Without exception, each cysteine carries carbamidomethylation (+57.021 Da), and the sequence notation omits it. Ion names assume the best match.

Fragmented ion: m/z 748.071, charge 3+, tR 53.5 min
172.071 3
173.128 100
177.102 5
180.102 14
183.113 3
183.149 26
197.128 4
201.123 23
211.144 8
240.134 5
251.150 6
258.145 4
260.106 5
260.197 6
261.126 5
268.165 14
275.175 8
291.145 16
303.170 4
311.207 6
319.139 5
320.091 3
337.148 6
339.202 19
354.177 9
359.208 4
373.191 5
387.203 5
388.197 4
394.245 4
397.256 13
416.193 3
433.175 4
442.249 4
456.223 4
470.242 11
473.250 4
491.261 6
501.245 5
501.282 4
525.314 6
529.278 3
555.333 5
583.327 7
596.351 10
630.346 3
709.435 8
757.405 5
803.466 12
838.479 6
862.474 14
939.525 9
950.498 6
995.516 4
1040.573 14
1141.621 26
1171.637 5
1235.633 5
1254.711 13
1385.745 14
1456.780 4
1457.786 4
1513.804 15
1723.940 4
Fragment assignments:
mz,ion
260.20,y_2
397.26,y_3
525.31,y_4
596.35,y_5
709.44,y_6
838.48,y_7
939.53,y_8
1040.57,y_9
1141.62,y_10
1254.71,y_11
1385.75,y_12
1456.78,y_13
1513.80,y_14
757.41,y_14++
1723.94,y_16
862.47,y_16++
201.12,b_2
258.15,b_3
183.11,b_2-H2O
240.13,b_3-H2O
354.18,b_5-H2O
501.25,b_6-H2O
173.13,a_2
172.07,int GGG
183.15,int PI-CO
211.14,int PI
251.15,int HL
260.11,int GAM
268.17,int PIG
319.14,int GGGF
339.20,int PIGA
373.19,int IGAM
470.24,int PIGAM
583.33,int PIGAML
1457.79,y_13 isotope
Interpretation: SLGGGFPIGAMLTTTELAQHLK - 0.99
PTMs: none
Formula: C100H164N26O30S
Share of listed intensity explained: 73%
Bonds covered: 16 of 21
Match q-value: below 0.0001
Species: Aliivibrio salmonicida
Measured neutral mass: 2241.191 Da
Residues whose order the peaks leave open: S1-L2, G4-F6, P7-I8, L21-K22

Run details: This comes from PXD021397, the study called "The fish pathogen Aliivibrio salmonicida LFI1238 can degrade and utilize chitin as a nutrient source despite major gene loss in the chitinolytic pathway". Sample organism: Aliivibrio salmonicida LFI1238. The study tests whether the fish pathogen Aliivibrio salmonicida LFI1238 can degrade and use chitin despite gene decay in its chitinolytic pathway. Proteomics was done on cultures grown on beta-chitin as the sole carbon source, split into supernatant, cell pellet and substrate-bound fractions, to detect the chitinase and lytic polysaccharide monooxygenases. The sample: strain: LFI1238; medium: minimal medium with 1% beta-chitin as sole carbon source; time: mid-exponential phase. Proteolysis was carried out with trypsin. Peptides were fragmented with HCD and the spectra were recorded on Q Exactive.